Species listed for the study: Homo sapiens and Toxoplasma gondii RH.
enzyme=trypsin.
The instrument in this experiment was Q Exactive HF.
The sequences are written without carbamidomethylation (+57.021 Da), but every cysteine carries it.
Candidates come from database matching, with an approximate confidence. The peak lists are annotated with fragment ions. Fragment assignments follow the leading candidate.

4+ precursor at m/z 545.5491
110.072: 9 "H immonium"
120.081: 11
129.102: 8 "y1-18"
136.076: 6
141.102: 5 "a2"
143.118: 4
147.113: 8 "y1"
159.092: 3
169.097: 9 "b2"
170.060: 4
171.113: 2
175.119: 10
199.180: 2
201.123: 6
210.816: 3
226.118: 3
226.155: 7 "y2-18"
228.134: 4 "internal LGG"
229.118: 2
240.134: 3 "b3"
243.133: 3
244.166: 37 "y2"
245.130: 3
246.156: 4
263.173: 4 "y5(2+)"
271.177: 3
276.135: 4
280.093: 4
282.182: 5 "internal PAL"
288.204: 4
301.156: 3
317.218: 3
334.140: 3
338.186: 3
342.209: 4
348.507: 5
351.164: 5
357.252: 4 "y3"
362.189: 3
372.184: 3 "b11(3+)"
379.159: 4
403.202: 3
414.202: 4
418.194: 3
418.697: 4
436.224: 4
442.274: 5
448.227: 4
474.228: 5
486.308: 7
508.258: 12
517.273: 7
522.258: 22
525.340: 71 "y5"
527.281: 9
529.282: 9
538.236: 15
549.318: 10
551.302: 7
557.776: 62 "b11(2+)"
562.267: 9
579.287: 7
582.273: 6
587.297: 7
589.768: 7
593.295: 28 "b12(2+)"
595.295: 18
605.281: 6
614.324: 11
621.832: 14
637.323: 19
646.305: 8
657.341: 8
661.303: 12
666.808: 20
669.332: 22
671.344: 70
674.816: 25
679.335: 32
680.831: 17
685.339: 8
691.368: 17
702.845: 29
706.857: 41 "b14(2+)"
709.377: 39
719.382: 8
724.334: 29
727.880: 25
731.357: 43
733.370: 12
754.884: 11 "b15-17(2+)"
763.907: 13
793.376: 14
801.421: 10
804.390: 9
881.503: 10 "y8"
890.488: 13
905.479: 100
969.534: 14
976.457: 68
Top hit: APAMHELGGIHALNLEPALPK
Estimated confidence: 99%
Chemical formula: C98H159N27O27S
Calculated monoisotopic mass: 2178.1619 Da
Precursor error: +2.5 ppm
Explained intensity: 25%
Bonds covered: 10 of 20
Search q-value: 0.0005
Residues whose order the peaks leave open: A1-P2, M4-H11, L15-E16, P17-A18